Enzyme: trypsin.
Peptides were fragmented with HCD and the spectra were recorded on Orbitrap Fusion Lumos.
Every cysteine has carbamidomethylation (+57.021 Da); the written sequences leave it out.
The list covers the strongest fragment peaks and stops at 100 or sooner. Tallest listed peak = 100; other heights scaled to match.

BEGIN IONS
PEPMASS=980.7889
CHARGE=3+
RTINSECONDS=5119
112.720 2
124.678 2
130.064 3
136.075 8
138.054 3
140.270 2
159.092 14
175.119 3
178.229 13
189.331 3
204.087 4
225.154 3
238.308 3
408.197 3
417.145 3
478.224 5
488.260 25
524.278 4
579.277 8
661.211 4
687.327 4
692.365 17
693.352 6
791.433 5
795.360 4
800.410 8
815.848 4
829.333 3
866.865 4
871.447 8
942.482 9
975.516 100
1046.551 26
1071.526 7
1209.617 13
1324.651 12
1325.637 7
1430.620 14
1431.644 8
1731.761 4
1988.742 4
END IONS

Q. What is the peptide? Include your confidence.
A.
#1 TWVHYIAAEEDDWDYAPSVLTTSDR 0.99

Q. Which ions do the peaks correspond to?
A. 175.119 (y(1)) | 478.224 (y(4)) | 579.277 (y(5)) | 692.365 (y(6)) | 791.433 (y(7)) | 975.516 (y(9)) | 488.260 (y(9)++) | 1046.551 (y(10)) | 1209.617 (y(11)) | 1324.651 (y(12)) | 687.327 (b(5)) | 800.410 (b(6)) | 871.447 (b(7)) | 942.482 (b(8)) | 1071.526 (b(9)) | 1430.620 (b(12)) | 1731.761 (b(14)) | 417.145 (internal DDW) | 136.075 (imm. Y) | 159.092 (imm. W)

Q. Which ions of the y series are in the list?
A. y1, y4, y5, y6, y7, y9, y10, y11 and y12.

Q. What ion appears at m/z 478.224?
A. m/z 478.224 is labelled y(4), which refers to the last 4 residues (TSDR), charge 1+.

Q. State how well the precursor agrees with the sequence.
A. Expected m/z 980.7823; deviation +6.8 ppm.

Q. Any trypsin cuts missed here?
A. Zero.